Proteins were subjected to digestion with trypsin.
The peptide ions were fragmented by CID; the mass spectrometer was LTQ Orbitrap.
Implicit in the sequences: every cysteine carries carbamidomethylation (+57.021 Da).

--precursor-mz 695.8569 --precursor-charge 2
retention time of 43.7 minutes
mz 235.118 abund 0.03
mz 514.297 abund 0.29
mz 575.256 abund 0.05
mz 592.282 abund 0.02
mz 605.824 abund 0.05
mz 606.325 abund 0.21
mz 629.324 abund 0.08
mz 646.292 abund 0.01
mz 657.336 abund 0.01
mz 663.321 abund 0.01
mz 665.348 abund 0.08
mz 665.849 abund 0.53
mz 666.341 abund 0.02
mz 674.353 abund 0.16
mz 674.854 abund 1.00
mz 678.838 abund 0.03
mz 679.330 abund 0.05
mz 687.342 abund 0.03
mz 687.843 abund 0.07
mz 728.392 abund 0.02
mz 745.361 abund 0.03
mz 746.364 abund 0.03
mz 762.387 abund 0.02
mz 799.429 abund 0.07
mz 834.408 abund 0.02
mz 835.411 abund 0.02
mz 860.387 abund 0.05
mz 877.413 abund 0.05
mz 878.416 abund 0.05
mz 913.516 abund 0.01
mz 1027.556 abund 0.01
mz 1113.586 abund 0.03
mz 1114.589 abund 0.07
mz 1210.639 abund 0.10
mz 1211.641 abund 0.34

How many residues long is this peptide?
Peptide length = 12 residues.

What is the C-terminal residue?
Arginine, written R.

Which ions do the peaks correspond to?
514.297 y4, 629.324 y5 +D, 728.392 y6 +V, 799.429 y7 +A, 1113.586 y10 +SNI, 1210.639 y11 +P, 605.824 y11^2, 592.282 b5, 663.321 b6 +A, 762.387 b7 +V, 877.413 b8 +D, 575.256 b5-NH3, 646.292 b6-NH3, 745.361 b7-NH3, 860.387 b8-NH3, 687.342 precursor-NH3^2, 878.416 b8 13C

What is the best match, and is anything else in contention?
[+43.0058]-HPSNIAVDPIER (fairly high)

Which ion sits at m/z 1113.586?
m/z 1113.586: y10, the last 10 residues (SNIAVDPIER), charge 1+.

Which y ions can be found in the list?
y4, y5, y6, y7, y10 and y11.

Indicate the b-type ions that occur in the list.
b5, b6, b7 and b8.